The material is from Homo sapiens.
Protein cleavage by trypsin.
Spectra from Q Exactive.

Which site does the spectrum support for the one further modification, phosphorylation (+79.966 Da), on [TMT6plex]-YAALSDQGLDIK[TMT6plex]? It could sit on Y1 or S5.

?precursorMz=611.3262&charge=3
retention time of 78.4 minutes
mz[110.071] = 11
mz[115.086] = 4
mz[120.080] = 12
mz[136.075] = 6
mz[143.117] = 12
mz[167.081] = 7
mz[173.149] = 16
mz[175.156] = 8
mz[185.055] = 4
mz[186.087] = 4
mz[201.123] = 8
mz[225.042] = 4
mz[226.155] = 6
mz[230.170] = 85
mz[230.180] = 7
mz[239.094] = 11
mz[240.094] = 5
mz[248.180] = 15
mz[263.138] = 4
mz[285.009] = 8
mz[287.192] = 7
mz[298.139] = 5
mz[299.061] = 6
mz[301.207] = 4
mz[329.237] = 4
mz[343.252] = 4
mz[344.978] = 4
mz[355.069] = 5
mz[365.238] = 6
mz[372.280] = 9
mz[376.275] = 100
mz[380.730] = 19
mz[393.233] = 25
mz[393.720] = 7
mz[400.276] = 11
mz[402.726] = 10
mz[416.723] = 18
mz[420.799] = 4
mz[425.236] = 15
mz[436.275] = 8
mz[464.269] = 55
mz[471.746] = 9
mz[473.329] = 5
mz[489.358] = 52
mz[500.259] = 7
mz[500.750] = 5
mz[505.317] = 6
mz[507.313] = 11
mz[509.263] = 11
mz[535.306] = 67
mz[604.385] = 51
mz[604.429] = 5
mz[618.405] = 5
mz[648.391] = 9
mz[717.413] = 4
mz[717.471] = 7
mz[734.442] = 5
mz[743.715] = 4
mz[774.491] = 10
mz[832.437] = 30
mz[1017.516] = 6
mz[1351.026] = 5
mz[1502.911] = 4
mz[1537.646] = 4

For b1 at 393.233, b2 at 464.269 and b3 at 535.306, S5 gives a match and placement on Y1 gives none. S5 is the site: [TMT6plex]-YAALS[Phospho]DQGLDIK[TMT6plex].

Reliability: 99%
Ion assignments: y1 = 376.275, intact tag = 230.170, b3 = 535.306, b2 = 464.269, y2 = 489.358, y3 = 604.385, b6-H3PO4 = 832.437, b1 = 393.233, a3 = 507.313, y5 = 774.491, b4 = 648.391, a2 = 436.275, y4 = 717.471, b8-H3PO4 = 1017.516, a1 = 365.238, imm Y = 136.075, int(QG) = 186.087, b5-H3PO4 = 717.413